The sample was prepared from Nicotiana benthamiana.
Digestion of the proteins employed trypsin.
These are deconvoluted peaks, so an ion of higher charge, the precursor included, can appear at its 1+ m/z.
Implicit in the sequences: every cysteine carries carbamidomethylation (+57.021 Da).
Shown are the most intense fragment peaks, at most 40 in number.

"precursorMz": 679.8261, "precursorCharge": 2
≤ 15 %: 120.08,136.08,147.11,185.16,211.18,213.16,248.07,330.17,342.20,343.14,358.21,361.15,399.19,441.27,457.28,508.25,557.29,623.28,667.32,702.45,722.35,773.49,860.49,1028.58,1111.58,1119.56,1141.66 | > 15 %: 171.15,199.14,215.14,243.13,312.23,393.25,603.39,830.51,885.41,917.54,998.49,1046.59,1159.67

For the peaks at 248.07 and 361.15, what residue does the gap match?
Gap: 113.08 | Match: leucine or isoleucine (L/I) | Residue mass: 113.08

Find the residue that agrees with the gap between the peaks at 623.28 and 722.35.
The peaks are 99.07 apart, matching valine (V) with residue mass 99.07.

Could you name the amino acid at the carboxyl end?
R, that is, arginine.

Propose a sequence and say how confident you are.
CSLLYVDFEGR (prob. 0.99)

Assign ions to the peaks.
508.25	y4
623.28	y5
722.35	y6
885.41	y7
998.49	y8
1111.58	y9
248.07	b2
361.15	b3
343.14	b3-H2O
120.08	F immonium
136.08	Y immonium

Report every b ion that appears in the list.
b2 and b3.